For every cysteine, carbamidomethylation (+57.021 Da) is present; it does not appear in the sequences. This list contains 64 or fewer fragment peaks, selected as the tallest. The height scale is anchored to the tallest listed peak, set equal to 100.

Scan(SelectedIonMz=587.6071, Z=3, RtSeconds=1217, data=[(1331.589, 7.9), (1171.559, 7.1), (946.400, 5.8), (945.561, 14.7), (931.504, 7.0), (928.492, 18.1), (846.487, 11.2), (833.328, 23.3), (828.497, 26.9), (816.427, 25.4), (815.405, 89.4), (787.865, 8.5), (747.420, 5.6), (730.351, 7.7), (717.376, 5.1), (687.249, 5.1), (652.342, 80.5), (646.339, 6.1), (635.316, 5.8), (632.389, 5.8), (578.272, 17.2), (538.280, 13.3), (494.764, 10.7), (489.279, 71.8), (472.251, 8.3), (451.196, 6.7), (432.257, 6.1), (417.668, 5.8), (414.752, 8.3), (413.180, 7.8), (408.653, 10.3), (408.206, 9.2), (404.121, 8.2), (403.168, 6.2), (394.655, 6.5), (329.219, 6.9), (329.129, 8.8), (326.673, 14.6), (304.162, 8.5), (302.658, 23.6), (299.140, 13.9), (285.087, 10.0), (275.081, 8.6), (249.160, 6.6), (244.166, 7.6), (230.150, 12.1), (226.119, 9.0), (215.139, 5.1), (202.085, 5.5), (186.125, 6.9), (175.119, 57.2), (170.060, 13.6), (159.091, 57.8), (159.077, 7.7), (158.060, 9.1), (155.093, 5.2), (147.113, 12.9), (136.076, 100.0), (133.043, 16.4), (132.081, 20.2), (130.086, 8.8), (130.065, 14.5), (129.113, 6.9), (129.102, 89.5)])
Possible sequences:
  WDKCNEIYYGKER (99%)
Mods: only the fixed ones; Formula: C78H113N21O24S; Share of listed intensity explained: 58%; Cleavages seen: 11 of 12; Source protein: ATP synthase subunit b (EmuJ_001151500, A0A068YNW8); Residues: 75-87; Protein's organism: Echinococcus multilocularis
Fragment ions: R immonium = 129.113 | C(cam) immonium = 133.043 | Y immonium = 136.076 | W immonium = 159.091 | y1 = 175.119 | internal-GK = 186.125 | internal-CN = 275.081 | y2 = 304.162 | y5^2+ = 326.673 | internal-CNE = 404.121 | y6^2+ = 408.206 | b6-17^2+ = 408.653 | b3-17 = 413.180 | y3 = 432.257 | y4-17 = 472.251 | y4 = 489.279 | y5-17 = 635.316 | y5 = 652.342 | b5-17 = 687.249 | y11^2+ = 730.351 | y12^2+ = 787.865 | y6 = 815.405 | b6 = 833.328 | y7 = 928.492 | b7 = 946.400 | y9 = 1171.559 | y10 = 1331.589

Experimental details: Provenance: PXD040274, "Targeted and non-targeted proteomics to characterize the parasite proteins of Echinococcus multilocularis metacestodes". Taxon: Echinococcus multilocularis. Recorded for this sample: material: metacestode vesicle tissue; method: nanoLC C18, Q Exactive, data-dependent label-free. Enzymatic digestion was performed using trypsin. Fragmentation | HCD.